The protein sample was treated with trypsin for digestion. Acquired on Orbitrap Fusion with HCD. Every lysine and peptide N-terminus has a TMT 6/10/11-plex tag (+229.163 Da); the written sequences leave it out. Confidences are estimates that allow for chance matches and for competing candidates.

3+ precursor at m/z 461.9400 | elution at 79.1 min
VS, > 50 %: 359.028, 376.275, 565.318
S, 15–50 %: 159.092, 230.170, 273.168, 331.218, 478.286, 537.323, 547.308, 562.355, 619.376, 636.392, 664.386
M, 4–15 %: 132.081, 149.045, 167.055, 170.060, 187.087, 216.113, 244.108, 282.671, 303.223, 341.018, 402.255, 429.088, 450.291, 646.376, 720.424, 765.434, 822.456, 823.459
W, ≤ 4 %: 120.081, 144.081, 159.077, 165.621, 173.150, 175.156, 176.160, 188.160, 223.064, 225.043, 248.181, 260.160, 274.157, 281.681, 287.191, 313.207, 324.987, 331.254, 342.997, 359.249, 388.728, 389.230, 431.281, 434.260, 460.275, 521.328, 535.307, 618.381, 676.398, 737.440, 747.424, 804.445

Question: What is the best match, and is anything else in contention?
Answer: TFSVTGWK (near certain)

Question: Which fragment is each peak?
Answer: y1 (376.275), b3 (565.318), imm(W) (159.092), y3 (619.376), b2 (478.286), b3-H2O (547.308), y2 (562.355), intact tag (230.170), b1 (331.218), a3 (537.323), b4 (664.386), y2-NH3²⁺ (273.168), a4 (636.392), y4 (720.424), int(GW-CO) (216.113), a2 (450.291), b4-H2O (646.376), a1 (303.223), b5 (765.434), b6 13C (823.459), b6 (822.456), int(GW) (244.108), int(TG) (159.077), imm(F) (120.081), b2-H2O (460.275), y1-NH3 (359.249), b6-H2O (804.445), b5-H2O (747.424), a5 (737.440), y2²⁺ (281.681)